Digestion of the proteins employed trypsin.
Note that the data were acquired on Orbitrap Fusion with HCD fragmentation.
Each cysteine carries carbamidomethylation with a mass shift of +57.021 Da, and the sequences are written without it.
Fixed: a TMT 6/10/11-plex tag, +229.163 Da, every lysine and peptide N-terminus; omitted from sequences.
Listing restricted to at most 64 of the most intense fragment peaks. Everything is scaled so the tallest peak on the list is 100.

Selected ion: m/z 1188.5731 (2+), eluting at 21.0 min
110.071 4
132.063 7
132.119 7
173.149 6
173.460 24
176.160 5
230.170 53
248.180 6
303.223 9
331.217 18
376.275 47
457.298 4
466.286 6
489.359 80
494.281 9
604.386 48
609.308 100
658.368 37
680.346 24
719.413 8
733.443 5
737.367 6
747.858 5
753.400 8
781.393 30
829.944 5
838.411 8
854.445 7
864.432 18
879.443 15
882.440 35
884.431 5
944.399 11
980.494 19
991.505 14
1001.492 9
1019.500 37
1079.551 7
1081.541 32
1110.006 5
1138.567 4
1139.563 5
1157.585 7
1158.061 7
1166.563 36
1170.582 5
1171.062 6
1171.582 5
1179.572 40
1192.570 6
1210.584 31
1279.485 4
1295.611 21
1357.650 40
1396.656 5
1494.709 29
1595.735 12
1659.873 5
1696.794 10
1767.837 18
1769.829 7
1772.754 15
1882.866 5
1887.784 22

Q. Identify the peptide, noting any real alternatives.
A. TYDATTHFETTCDDIK
Certainty: very high
Could also be: -

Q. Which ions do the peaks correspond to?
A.
* 609.31 = b3
* 489.36 = y2
* 230.17 = whole tag
* 604.39 = y3
* 376.28 = y1
* 1357.65 = y9
* 1179.57 = precursor-H2O++
* 1019.50 = b7
* 1166.56 = b8
* 882.44 = b6
* 1081.54 = y7
* 1210.58 = y8
* 781.39 = b5
* 1494.71 = y10
* 680.35 = b4
* 1887.78 = b14
* 1295.61 = b9
* 980.49 = y6
* 864.43 = b6-H2O
* 331.22 = b1
* 1767.84 = y13
* 879.44 = y5
* 1772.75 = b13
* 991.51 = a7
* 944.40 = b14++
* 1696.79 = y12
* 494.28 = b2
* 1001.49 = b7-H2O
* 303.22 = a1
* 719.41 = y4
* 753.40 = a5
* 854.45 = a6
* 1192.57 = y8-H2O
* 466.29 = a2
* 1882.87 = y14
* 884.43 = y13++
* 747.86 = y10++
* 1396.66 = b10
* 1139.56 = a8 isotope
* 1138.57 = a8
* 110.07 = imm. H